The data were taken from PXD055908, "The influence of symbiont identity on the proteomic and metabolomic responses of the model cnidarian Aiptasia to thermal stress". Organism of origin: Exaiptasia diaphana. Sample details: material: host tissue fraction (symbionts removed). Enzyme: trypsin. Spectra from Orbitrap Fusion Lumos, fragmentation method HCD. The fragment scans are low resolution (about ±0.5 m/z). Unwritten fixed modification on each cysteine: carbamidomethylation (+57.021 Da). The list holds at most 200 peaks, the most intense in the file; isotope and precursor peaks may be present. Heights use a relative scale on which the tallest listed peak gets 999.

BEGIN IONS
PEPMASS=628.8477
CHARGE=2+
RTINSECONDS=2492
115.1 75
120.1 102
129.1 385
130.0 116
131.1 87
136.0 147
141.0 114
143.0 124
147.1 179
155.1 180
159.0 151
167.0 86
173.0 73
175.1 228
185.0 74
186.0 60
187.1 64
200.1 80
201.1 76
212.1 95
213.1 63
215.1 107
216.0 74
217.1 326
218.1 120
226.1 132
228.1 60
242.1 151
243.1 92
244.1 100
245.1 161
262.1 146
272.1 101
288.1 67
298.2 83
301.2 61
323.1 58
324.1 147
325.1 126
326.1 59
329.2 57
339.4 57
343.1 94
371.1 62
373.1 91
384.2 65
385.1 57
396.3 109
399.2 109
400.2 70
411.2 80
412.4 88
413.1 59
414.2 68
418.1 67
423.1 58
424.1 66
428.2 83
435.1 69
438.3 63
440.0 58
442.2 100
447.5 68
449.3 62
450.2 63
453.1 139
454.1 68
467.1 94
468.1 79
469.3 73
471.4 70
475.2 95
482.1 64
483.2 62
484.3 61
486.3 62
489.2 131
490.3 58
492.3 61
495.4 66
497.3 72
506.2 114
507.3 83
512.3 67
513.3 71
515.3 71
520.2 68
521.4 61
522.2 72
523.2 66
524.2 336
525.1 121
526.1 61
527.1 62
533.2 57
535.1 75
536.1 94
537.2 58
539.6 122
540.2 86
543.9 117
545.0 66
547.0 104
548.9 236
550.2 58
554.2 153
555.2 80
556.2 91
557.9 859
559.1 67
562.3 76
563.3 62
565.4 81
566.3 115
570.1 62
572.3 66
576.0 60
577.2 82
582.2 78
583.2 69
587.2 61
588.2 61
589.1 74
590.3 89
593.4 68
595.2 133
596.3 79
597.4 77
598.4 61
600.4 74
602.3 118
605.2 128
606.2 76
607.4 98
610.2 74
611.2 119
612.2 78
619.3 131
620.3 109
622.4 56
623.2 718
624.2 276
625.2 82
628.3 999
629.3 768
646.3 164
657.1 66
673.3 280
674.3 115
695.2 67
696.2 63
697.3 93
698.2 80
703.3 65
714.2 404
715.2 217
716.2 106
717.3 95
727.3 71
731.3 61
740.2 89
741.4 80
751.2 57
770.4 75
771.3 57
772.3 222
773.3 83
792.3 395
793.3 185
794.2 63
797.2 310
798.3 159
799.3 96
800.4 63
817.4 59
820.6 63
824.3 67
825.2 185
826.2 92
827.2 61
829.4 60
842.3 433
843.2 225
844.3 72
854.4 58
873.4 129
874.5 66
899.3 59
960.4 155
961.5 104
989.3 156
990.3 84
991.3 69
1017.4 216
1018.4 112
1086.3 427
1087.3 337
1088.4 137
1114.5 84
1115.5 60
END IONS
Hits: {"AAPGSTVALAGVDK": 0.99}
Calculated mass: 1255.6772 Da; Precursor error: +2.9 ppm; Neutral mass: 1255.681 Da; Stretches of unproven order: G11-V12
Annotated peaks: y1 +K = 147.1, y2 +D = 262.1, y4 +GV = 418.1, y5 +A = 489.2, y6 +L = 602.3, y7 +A = 673.3, y8 +V = 772.3, y9 +T = 873.4, y10 +S = 960.4, y11 +G = 1017.4, y12 +P = 1114.5, y12^2 = 557.9, b2 +AA = 143.0, b5 +PGS = 384.2, y1-H2O = 129.1, b6-H2O = 467.1, a2 = 115.1, a3 = 212.1, y5+i = 490.3, y7+i = 674.3, y8+i = 773.3, y9+i = 874.5, y10+i = 961.5, y11+i = 1018.4, y12+i = 1115.5